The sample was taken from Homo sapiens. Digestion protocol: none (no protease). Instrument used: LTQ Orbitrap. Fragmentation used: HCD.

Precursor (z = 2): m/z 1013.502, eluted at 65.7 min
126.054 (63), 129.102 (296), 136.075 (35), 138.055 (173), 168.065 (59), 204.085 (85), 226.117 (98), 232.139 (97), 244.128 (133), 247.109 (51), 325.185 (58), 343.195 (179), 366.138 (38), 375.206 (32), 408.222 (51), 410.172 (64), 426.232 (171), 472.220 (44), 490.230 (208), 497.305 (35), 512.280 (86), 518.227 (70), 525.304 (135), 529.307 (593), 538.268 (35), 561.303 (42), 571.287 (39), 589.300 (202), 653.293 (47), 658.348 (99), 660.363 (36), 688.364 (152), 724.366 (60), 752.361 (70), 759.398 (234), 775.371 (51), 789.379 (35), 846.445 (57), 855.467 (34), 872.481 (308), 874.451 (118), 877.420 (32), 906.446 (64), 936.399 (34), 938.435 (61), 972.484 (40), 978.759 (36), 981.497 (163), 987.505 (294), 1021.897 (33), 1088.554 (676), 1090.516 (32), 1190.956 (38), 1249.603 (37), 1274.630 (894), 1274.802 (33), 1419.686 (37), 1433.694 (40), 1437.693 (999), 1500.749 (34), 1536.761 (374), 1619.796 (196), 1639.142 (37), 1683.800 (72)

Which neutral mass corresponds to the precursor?
Mass (neutral) 2024.989 Da, computed as (m/z − 1.00728) × 2.

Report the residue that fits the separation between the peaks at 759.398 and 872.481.
Measured gap 113.083 versus residue mass 113.084: a match to leucine or isoleucine (L/I).

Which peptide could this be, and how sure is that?
1. VDKM[Oxidation]VYWTDITEPSIGR (99%)

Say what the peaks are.
Imm-Y 136.075
y2 232.139
int(DK) 244.128
int(M[Oxidation]V) 247.109
b3-H2O 325.185
b3 343.195
int(KM[Oxidation]V) 375.206
int(M[Oxidation]VY) 410.172
b4-CH4SO 426.232
b4-H2O 472.220
b4 490.230
y5-NH3 512.280
b5-CH4SO 525.304
y5 529.307
int(KM[Oxidation]VY) 538.268
a5 561.303
b5-H2O 571.287
b5 589.300
y6 658.348
b6-CH4SO 688.364
a6 724.366
b6 752.361
y7 759.398
y8 872.481
y15-CH4SO²⁺ 874.451
y15²⁺ 906.446
b7 938.435
precursor-CH4SO²⁺ 981.497
y9 987.505
y10 1088.554
b9-CH4SO 1090.516
y11 1274.630
y12-H2O 1419.686
b12-CH4SO 1433.694
y12 1437.693
y13 1536.761
y14-CH4SO 1619.796
y14 1683.800

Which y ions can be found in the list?
y2, y5, y6, y7, y8, y9, y10, y11, y12, y13, y14 and y15.

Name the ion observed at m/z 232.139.
Assignment for m/z 232.139: y2, i.e. the last 2 residues (GR), charge 1+.